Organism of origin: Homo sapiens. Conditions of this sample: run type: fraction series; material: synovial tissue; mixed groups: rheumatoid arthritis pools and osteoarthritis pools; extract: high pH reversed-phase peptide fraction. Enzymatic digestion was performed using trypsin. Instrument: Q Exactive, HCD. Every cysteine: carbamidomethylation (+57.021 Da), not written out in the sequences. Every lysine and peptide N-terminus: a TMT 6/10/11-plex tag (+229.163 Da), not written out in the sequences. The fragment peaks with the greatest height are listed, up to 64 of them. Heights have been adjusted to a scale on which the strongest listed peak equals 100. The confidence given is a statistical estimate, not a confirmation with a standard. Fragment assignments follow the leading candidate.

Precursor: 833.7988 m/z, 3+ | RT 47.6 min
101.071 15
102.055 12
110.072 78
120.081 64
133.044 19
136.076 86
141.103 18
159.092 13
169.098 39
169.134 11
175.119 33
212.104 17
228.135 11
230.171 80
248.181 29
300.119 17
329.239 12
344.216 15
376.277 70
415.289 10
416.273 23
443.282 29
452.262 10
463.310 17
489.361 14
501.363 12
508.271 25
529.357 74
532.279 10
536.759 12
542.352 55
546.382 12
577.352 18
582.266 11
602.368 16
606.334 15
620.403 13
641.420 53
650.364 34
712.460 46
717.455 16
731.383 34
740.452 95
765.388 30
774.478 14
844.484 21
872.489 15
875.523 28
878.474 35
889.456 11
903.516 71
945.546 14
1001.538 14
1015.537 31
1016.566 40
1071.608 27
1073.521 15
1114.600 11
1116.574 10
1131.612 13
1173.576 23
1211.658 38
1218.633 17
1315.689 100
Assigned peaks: y1 +R at 175.119, y5 at 602.368, y7 +LE at 844.484, y8 +T at 945.546, y9 +A at 1016.566, y10 +D at 1131.612, y11 +S at 1218.633, y12 +P at 1315.689, b1 +V at 329.239, b2 +S at 416.273, b3 +L at 529.357, b5 +PN at 740.452, b6 +Y at 903.516, b8 +PA at 1071.608, a3 at 501.363, a5 at 712.460, a6 at 875.523, int PSD at 300.119, imm Q at 101.071, imm E at 102.055, imm Y at 136.076, cleaved tag at 230.171
Rank 1: VSLPNYPAIPSDATLEVQSLR - 99%
Elemental formula: C109[13C]4H184N27[15N]O35 | Mass error: +6.5 ppm | Explained intensity: 45% | Cleavages seen: 14 of 20 | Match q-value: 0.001 | Protein match: Aggrecan core protein (ACAN, P16112) | Residues: 104-124 | Residues whose order the peaks leave open: P4-N5, P7-A8, L15-E16, V17-L20